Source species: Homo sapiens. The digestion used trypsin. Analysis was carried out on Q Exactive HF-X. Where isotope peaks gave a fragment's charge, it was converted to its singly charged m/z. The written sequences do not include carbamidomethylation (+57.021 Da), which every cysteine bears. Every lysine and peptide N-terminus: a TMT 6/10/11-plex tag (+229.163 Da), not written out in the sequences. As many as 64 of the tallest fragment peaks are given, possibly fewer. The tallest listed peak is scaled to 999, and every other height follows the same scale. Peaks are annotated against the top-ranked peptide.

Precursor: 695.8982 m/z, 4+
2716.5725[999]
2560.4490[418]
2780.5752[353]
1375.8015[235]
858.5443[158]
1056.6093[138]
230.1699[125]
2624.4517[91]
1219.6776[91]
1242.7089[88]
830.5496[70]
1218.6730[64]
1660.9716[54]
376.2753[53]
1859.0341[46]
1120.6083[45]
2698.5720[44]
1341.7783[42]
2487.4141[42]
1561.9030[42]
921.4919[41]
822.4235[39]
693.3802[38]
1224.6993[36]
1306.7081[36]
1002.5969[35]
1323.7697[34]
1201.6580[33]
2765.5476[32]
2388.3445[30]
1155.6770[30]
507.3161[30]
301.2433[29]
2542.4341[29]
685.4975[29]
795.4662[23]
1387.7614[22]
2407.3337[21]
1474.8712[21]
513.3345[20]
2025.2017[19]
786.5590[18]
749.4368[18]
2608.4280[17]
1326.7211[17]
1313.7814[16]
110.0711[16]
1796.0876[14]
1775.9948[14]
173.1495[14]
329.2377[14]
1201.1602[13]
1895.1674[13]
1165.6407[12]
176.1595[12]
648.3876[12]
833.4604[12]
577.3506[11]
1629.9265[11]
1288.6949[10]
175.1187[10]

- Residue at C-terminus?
  Lysine, i.e. K.

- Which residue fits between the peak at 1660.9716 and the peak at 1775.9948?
  The spacing of 115.0232 matches aspartate (D), whose residue mass is 115.0269.

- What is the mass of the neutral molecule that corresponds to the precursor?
  2779.564 Da, where the mass equals 4 times (m/z − 1.00728).

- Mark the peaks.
  y1 at 376.2753, y2 at 507.3161, y4 at 693.3802, y5 at 822.4235, y6 at 921.4919, y8 at 1375.8015, y9 at 1474.8712, y10 at 1561.9030, y11 at 1660.9716, y12 at 1775.9948, b1 at 329.2377, b4 at 858.5443, b6 at 1120.6083, b7 at 1219.6776, b8 at 1306.7081, y13-CH4SO at 1859.0341, y16-CH4SO at 2388.3445, b6-CH4SO at 1056.6093, b7-CH4SO at 1155.6770, b7-H2O at 1201.6580, b8-CH4SO at 1242.7089, b8-H2O at 1288.6949, b9-CH4SO at 1341.7783, b9-H2O at 1387.7614, b11-CH4SO at 1796.0876, b12-CH4SO at 1895.1674, a1 at 301.2433, a4 at 830.5496, precursor at 2780.5752, cleaved tag at 230.1699

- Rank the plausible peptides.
  VKGDM(+15.99)DVSVPKVEGEMK 99%

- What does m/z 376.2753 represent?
  m/z 376.2753 is y1: the last residue (K), charge 1+.

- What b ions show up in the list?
  b1, b4, b6, b7 and b8.

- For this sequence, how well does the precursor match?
  The theoretical value, m/z 695.8982, yields a relative error of +0.1 ppm.

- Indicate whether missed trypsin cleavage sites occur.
  2 (after K2 and K11).